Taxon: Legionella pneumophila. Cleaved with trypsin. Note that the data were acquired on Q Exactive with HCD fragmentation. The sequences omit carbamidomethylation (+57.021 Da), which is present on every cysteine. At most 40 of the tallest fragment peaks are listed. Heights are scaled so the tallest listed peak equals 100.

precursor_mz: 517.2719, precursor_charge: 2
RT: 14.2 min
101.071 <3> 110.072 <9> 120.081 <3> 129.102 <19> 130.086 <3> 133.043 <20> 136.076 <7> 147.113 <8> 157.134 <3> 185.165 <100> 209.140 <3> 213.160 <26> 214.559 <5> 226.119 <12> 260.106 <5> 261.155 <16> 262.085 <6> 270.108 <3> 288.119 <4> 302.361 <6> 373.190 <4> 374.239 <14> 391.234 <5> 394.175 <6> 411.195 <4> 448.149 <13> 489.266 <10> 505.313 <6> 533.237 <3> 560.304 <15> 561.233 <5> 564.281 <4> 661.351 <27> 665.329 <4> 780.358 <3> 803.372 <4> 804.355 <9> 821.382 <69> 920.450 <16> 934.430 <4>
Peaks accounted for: 147.113 = y_1 +K | 261.155 = y_2 +N | 374.239 = y_3 +L | 489.266 = y_4 +D | 560.304 = y_5 +A | 661.351 = y_6 +T | 821.382 = y_7 +C | 411.195 = y_7^2 | 920.450 = y_8 +V | 213.160 = b_2 +IV | 373.190 = b_3 +C | 129.102 = y_1-H2O | 130.086 = y_1-NH3 | 803.372 = y_7-H2O | 804.355 = y_7-NH3 | 185.165 = a_2 | 260.106 = VC internal | 262.085 = CT internal | 270.108 = TAD-H2O internal | 288.119 = TAD internal | 448.149 = CTAD internal | 133.043 = Imm-C(cam)
Top candidate: IVCTADLNK
Estimated probability: 0.99
Modified residues: only the fixed ones | Formula: C43H76N12O15S | Calculated monoisotopic mass: 1032.5274 Da | Intensity explained: 81% | From protein: Malate dehydrogenase (mdh, Q5ZT13) | Protein positions: 69-77 | Taxon: Legionella pneumophila | Precursor neutral mass: 1032.529 Da | Order not shown by the fragments: none